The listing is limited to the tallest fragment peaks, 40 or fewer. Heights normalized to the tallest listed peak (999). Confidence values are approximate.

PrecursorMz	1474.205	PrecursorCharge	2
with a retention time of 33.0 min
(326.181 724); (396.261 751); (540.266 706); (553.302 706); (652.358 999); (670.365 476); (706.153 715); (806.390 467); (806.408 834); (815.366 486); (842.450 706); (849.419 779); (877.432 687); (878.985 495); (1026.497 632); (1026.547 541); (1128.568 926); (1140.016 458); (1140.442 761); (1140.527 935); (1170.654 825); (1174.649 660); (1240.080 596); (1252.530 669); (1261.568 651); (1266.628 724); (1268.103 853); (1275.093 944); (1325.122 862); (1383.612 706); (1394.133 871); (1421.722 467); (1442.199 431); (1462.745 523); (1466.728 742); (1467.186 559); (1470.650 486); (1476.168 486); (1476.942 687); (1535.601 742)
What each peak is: 806.390 -> y7; 1275.093 -> y23^2; 670.365 -> b7; 1266.628 -> b12; 652.358 -> b7-H2O; 1462.745 -> b14-H2O; 1442.199 -> p-CH4SO^2
Interpretation: EVAVASLPQQDQTLSQGTQC(cam)LAM(ox)GWGR, 60%; something else, 40%
Neutral mass: 2946.395 Da

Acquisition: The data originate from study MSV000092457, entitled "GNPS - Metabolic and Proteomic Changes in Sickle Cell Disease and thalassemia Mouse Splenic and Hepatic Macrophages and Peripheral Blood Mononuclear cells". The sample was sourced from Mus musculus. Sample conditions: material: spleen macrophages; health: beta-thalassemia; genotype: Hbbth3/+ (heterozygous beta1/beta2 globin deletion). Peptides were produced with trypsin as the protease. The measurements were made on timsTOF Pro 2.